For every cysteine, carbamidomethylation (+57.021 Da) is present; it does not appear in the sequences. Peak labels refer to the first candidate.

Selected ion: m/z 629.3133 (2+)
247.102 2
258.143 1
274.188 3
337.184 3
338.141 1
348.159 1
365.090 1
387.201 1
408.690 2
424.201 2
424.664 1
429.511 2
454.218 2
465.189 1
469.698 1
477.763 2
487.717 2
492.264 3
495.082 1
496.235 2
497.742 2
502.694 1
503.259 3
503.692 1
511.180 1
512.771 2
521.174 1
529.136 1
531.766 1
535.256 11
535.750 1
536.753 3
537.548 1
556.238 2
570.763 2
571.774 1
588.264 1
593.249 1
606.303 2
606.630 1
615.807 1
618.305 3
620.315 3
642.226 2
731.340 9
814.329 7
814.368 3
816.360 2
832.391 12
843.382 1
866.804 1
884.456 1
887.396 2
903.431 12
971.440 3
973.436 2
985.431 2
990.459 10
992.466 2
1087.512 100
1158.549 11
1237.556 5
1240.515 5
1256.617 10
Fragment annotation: 274.188 -> y2, 337.184 -> b4-H2O, 503.259 -> y4, 535.256 -> y10-H2O 2+, 535.750 -> y10-NH3 2+, 731.340 -> y6, 832.391 -> y7, 903.431 -> y8, 973.436 -> y9-NH3, 990.459 -> y9, 1087.512 -> y10, 1158.549 -> y11
Matches:
#1 VAPSATNNNDVR	99%
Formula: C50H84N18O20; Matched intensity: 62%; Cleavages seen: 8 of 11; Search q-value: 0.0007; Protein's organism: Caulobacter vibrioides; Peptide ends: one end was not made by the enzyme

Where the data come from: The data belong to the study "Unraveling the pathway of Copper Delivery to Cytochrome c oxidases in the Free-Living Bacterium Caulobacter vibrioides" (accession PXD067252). Sample origin: Caulobacter vibrioides NA1000. Conditions of this sample: strain: NA1000; material: whole cells. Digestion was done with trypsin. The mass spectrometer was timsTOF Pro.